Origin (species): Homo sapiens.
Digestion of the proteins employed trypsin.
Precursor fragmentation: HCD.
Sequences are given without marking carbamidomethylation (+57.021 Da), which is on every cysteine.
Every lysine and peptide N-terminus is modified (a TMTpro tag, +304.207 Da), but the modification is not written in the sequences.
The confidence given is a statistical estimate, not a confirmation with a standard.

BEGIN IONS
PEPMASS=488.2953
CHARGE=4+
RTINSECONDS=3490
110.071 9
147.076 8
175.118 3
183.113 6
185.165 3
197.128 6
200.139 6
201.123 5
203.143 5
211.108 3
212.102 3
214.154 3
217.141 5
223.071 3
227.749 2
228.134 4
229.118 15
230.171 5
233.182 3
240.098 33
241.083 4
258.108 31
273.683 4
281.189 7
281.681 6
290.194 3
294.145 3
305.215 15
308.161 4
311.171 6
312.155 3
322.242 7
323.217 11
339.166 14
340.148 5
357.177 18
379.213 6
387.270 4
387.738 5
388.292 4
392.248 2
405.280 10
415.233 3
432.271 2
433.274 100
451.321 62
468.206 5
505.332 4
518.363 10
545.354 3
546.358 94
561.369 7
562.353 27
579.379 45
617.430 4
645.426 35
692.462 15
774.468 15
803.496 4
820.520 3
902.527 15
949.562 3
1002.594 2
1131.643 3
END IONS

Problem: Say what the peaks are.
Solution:
m/z 451.32: y1 +K
m/z 579.38: y2 +Q
m/z 290.19: y2^2
m/z 692.46: y3 +I
m/z 820.52: y4 +Q
m/z 949.56: y5 +E
m/z 433.27: b1 +Q
m/z 546.36: b2 +L
m/z 645.43: b3 +V
m/z 774.47: b4 +E
m/z 902.53: b5 +Q
m/z 561.37: y2-H2O
m/z 562.35: y2-NH3
m/z 281.68: y2-NH3^2
m/z 803.50: y4-NH3
m/z 405.28: a1
m/z 518.36: a2
m/z 617.43: a3
m/z 200.14: int(QV-CO)
m/z 201.12: int(VE-CO)
m/z 211.11: int(VE-H2O)
m/z 228.13: int(QV)
m/z 229.12: int(VE)
m/z 240.10: int(EQ-H2O)
m/z 258.11: int(EQ)
m/z 339.17: int(VEQ-H2O)
m/z 357.18: int(VEQ)
m/z 305.22: whole tag

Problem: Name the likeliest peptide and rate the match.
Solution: QLVEQVEQIQK
Match probability: 99%

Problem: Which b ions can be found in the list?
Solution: b1, b2, b3, b4 and b5.

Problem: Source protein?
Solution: Transmembrane emp24 domain-containing protein 9 (TMED9, Q9BVK6), residues 170 to 180.